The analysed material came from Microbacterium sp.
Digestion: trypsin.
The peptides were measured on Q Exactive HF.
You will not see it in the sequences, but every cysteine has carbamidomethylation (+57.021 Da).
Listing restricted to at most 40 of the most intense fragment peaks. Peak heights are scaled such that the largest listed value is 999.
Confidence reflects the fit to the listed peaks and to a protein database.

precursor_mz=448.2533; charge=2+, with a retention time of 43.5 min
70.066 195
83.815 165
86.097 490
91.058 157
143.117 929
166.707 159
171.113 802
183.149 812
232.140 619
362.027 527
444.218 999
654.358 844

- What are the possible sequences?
  GIAPLPDGR - 99%

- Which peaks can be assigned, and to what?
  70.066 imm P, 86.097 imm L/I, 143.117 a2, 171.113 b2, 232.140 y2, 444.218 y4, 654.358 y6